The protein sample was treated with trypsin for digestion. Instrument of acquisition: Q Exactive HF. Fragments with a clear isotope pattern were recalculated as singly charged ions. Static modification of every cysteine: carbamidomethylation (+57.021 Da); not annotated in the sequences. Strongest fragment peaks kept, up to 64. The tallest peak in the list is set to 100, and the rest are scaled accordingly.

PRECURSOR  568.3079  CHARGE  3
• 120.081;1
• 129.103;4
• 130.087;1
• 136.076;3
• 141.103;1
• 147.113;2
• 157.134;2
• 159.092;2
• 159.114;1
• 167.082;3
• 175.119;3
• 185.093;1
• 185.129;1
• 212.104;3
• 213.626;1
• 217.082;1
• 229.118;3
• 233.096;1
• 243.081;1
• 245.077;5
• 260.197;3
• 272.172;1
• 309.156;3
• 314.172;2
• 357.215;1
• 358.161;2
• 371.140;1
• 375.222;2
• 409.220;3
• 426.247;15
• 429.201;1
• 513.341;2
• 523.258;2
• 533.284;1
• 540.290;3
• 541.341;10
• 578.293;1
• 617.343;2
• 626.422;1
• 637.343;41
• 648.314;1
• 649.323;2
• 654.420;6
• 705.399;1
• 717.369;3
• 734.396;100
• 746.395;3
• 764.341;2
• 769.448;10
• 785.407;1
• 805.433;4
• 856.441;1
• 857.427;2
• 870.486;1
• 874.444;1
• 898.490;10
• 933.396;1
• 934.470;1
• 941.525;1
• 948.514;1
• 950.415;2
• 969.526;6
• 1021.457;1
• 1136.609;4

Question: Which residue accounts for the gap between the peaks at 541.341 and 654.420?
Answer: The peaks are 113.079 apart, matching leucine or isoleucine (L/I) with residue mass 113.084.

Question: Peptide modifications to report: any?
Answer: No modifications to list.

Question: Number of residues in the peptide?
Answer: Peptide length = 16 residues.

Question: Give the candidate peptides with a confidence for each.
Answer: KVEAIIDEAPPNPGPR (99%)

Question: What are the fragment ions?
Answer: 157.134 = internal AI-CO, 175.119 = y1, 185.129 = internal AI, 212.104 = internal PN, 213.626 = y4++, 217.082 = internal DE-CO, 229.118 = internal VE, 245.077 = internal DE, 272.172 = y2, 309.156 = internal PPN, 314.172 = internal EAI, 357.215 = b3, 358.161 = internal IDE, 409.220 = y4-NH3, 426.247 = y4, 429.201 = internal IDEA, 513.341 = a5, 523.258 = y5-NH3, 540.290 = y5, 541.341 = b5, 626.422 = a6, 637.343 = y6, 654.420 = b6, 717.369 = y7-NH3, 734.396 = y7, 769.448 = b7, 805.433 = y8, 898.490 = b8, 934.470 = y9, 969.526 = b9

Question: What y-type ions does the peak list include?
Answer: y1, y2, y4, y5, y6, y7, y8 and y9.